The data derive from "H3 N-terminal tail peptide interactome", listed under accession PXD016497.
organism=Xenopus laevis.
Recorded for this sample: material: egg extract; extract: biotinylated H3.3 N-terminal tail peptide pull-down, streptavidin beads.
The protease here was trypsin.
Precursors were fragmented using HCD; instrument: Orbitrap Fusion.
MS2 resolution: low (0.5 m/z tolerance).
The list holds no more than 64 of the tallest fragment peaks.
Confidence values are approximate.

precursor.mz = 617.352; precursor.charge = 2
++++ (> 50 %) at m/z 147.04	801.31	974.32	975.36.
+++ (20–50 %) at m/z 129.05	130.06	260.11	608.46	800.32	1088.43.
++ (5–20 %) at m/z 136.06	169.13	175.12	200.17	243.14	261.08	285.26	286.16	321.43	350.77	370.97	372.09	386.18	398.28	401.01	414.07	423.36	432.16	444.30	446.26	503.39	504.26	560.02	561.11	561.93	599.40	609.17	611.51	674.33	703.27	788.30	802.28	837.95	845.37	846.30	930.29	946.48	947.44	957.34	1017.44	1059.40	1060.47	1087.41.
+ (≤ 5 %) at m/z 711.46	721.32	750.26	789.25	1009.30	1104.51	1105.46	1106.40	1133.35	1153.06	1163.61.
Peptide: RLQYINGEIK
Estimated confidence: 99%
PTMs: none | Theoretical neutral mass: 1232.6877 Da | Explained intensity: 52% | Cleavages seen: 7 of 9 | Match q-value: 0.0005 | Residues whose order the peaks leave open: R1-Q3
Peak identities:
a1 129.05
immonium Y 136.06
y1 147.04
y2-NH3 243.14
y2 260.11
y3-NH3 372.09
b3 398.28
b7++ 423.36
y4 446.26
b4 561.11
precursor-H2O++ 608.46
b5 674.33
b6 788.30
b6 isotope 789.25
b7 845.37
y8-H2O or a8 946.48
b8-NH3 957.34
b8 974.32
b8 isotope 975.36
b9 1087.41